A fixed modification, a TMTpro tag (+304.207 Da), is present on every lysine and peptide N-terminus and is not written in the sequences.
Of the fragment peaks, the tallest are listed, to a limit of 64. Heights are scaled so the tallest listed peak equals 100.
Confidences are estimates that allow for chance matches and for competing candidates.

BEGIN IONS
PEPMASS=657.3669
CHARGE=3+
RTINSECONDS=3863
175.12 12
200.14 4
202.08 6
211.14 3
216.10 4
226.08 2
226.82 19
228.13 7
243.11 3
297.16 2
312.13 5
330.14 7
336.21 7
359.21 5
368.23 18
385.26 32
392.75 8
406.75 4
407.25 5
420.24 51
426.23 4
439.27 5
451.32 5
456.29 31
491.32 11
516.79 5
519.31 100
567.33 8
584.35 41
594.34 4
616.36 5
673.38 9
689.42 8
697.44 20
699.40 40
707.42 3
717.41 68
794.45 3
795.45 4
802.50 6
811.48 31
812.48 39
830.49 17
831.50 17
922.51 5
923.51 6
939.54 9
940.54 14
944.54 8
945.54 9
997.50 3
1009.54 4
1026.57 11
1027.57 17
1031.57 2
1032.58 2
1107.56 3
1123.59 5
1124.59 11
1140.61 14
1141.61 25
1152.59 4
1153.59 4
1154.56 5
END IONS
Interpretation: DVPTINSQNIQAPLR, 90%
PTMs: only the fixed ones
Formula: C79[13C]7H145N23[15N]2O27
Error: -6.5 ppm
Matched intensity: 83%
Backbone bonds with an ion: 13 of 14
From protein: Lipoprotein (Bd1443, Q6MN20)
Neutral mass: 1969.079 Da
Peak identities:
519.31,b2
717.41,b4
420.24,b1
584.35,y5
699.40,b4-H2O
812.48,b5-H2O
385.26,y3
456.29,y4
811.48,y7
1141.61,b8-H2O
697.44,y6
368.23,y3-NH3
831.50,b5 isotope
830.49,b5
1140.61,y10
175.12,y1
491.32,a2
1026.57,y9
939.54,y8
945.54,b6 isotope
944.54,b6
567.33,y5-NH3
689.42,a4
330.14,int NSQ
228.13,int IN
802.50,a5
202.08,int NS
616.36,b3
1123.59,y10-NH3
439.27,y4-NH3
922.51,y8-NH3
312.13,int NSQ-H2O
216.10,int SQ
200.14,int IN-CO
426.23,int PTIN
1009.54,y9-NH3
794.45,y7-NH3
211.14,int PL
243.11,int QN
1032.58,b7 isotope
1031.57,b7
297.16,int QAP

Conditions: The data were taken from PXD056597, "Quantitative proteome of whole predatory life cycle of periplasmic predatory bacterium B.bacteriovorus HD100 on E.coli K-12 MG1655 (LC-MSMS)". Derived from Bdellovibrio bacteriovorus HD100. Conditions of this sample: strain: HD100 and K-12 MG1655; material: cell pellet; genotype: wild type; medium: Ca/HEPES buffer. The protease here was trypsin. The instrument used was Orbitrap Fusion Lumos.